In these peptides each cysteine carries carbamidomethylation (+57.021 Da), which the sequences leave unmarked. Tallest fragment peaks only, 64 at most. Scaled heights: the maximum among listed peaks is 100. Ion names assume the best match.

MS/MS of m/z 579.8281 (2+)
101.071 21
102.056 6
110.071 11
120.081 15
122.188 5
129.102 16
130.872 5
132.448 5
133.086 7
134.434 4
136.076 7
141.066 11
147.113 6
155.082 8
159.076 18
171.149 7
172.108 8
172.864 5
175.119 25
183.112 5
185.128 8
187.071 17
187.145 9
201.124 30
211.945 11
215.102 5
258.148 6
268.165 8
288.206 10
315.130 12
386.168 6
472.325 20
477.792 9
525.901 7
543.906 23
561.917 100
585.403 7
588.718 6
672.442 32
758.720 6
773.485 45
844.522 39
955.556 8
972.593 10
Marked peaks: y1 = 175.119, y2 = 288.206, y4 = 472.325, y5 = 585.403, y6 = 672.442, y7 = 773.485, y8 = 844.522, y9 = 972.593, b2 = 187.071, b3 = 315.130, b4 = 386.168, y9-NH3 = 955.556, y9-H2O²⁺ = 477.792, a2 = 159.076, int. SL-H2O = 183.112, int. LA = 185.128, int. SL = 201.124, imm. Q = 101.071, imm. E = 102.056
Putative peptide: GEQATSLAILR (confidence 99%)
Molecular formula: C49H87N15O17 | Intensity explained: 52% | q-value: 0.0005 | Measured neutral mass: 1157.642 Da | Order not fixed by the main ion series: G1-E2, A8-I9

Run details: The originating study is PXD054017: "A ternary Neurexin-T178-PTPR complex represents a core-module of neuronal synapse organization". Organisms in this study: Mus musculus and Rattus norvegicus. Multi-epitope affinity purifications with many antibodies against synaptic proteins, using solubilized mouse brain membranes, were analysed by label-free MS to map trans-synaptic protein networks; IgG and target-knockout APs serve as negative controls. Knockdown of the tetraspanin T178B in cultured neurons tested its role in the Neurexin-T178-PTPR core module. Sample details: genotype: T178B knockdown (shRNA); treatment: affinity purification with anti-PTPRS; method: Q Exactive HF-X, HCD top25. Proteolysis: trypsin.